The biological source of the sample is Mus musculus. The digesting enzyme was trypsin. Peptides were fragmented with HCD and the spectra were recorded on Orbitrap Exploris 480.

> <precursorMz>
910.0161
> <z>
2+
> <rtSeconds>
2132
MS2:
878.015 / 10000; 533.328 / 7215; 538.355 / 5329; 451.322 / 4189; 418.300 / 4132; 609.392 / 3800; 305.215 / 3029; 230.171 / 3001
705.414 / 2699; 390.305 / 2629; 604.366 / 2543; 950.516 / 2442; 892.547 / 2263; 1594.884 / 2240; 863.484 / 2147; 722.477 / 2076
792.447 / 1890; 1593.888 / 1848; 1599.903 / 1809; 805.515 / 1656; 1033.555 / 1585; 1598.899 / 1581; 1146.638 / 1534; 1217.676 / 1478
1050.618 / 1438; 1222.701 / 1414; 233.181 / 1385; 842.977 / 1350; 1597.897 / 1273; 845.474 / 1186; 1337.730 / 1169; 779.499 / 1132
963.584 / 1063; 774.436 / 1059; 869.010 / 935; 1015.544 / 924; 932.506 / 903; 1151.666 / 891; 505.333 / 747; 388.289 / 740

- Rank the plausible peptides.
  [+304.2071]-IDATSASM[+15.9949]LASK[+304.2071] [0.99]

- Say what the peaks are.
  [(305.215, "cleaved tag"), (390.305, "a1"), (418.300, "b1"), (451.322, "y1"), (505.333, "a2"), (533.328, "b2"), (538.355, "y2"), (604.366, "b3"), (609.392, "y3"), (705.414, "b4"), (722.477, "y4"), (774.436, "b5-H2O"), (792.447, "b5"), (805.515, "y5-CH4SO"), (845.474, "b6-H2O"), (863.484, "b6"), (878.015, "p-CH4SO(2+)"), (892.547, "y6-CH4SO"), (932.506, "b7-H2O"), (950.516, "b7"), (963.584, "y7-CH4SO"), (1033.555, "b8-CH4SO"), (1050.618, "y8-CH4SO"), (1146.638, "b9-CH4SO"), (1151.666, "y9-CH4SO"), (1217.676, "b10-CH4SO"), (1222.701, "y10-CH4SO"), (1337.730, "y11-CH4SO")]

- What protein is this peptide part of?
  Protein disulfide-isomerase A4 (Pdia4, P08003), residues 113 to 124.

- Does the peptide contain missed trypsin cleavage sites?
  The peptide contains none.

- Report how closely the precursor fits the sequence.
  The error is +6.7 ppm, given a calculated m/z of 910.0100.